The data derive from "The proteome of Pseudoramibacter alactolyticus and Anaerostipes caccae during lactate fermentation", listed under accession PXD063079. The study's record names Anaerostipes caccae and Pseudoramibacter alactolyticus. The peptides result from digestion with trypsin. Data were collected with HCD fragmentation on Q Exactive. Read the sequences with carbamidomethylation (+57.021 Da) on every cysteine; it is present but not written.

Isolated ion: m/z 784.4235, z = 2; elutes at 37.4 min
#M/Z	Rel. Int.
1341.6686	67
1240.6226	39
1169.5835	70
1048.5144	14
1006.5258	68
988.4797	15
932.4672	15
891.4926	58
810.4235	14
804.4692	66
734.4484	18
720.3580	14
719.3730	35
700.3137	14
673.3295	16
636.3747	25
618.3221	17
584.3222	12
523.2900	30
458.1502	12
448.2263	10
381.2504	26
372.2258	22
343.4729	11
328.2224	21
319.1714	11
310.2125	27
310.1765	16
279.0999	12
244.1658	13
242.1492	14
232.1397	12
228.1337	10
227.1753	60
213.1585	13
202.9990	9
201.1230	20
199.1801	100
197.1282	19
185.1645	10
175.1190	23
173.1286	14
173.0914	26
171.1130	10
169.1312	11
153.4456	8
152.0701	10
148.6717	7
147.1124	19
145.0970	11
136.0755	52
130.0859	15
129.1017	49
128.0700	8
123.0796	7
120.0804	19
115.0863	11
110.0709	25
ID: LITAYDSPALGGVYK (confidence 99%)
Molecular formula: C73H114N16O22 | Theoretical neutral mass: 1566.8294 Da | Precursor mass error: +2.0 ppm | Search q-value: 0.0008 | Precursor neutral mass: 1566.832 Da | Residues whose order the peaks leave open: P8-A9, G11-V13
Assignments: 129.1017 [y1-H2O]; 130.0859 [y1-NH3]; 136.0755 [immonium Y]; 145.0970 [internal-TA-CO]; 147.1124 [y1]; 171.1130 [internal-LG]; 173.0914 [internal-TA]; 199.1801 [a2]; 227.1753 [b2]; 228.1337 [internal-LGG]; 242.1492 [internal-ALG]; 279.0999 [internal-YD]; 310.1765 [y2]; 310.2125 [b3-H2O]; 328.2224 [b3]; 381.2504 [b4-H2O]; 523.2900 [y5]; 636.3747 [y6]; 719.3730 [y14-NH3^2]; 804.4692 [y8]; 891.4926 [y9]; 932.4672 [b9]; 1006.5258 [y10]; 1169.5835 [y11]; 1240.6226 [y12]; 1341.6686 [y13]